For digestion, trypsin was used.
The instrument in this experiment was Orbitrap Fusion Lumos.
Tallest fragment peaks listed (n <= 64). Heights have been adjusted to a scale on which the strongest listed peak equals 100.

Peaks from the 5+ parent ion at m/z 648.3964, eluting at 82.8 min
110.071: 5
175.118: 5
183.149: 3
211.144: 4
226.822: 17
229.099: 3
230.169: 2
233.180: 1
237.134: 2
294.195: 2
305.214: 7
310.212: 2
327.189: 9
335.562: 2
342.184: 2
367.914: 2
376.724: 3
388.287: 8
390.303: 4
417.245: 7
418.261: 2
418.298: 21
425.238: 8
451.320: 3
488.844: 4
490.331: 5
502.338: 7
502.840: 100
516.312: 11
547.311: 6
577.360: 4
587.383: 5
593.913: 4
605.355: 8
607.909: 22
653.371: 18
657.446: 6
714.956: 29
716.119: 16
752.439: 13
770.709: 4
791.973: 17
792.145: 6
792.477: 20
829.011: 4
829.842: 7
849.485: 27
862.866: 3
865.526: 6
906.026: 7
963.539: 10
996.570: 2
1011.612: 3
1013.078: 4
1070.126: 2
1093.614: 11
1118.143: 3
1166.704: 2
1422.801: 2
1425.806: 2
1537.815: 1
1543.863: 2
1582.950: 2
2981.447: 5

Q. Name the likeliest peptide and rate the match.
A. [+304.2071]-LPGK[+304.2071]PLVDINGK[+304.2071]PMIVHVLER (99%)

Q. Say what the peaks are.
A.
ion	m/z
H immonium	110.07
y1	175.12
int(PL-CO)	183.15
int(PL)	211.14
int(PM)	229.10
int(VH)	237.13
tag ion	305.21
int(PLV)	310.21
y5^2	327.19
int(PMI)	342.18
y6^2	376.72
a1	390.30
y3	417.25
b1	418.30
int(PLVD)	425.24
int(GK[+304.2071])	490.33
b4^2	502.84
y4	516.31
y9^2	547.31
int(PGK[+304.2071])	587.38
b6^2	607.91
y5	653.37
b7^2	657.45
b8^2	714.96
y6	752.44
y11^2	791.97
y11^2+i	792.48
y7	865.53
y8	996.57
y9	1093.61
y11	1582.95

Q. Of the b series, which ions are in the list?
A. b1, b4, b6, b7 and b8.

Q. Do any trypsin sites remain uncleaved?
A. No.

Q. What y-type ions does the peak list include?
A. y1, y3, y4, y5, y6, y7, y8, y9 and y11.

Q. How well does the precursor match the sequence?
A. The m/z should be 648.3996 in theory, so the error is -5.0 ppm.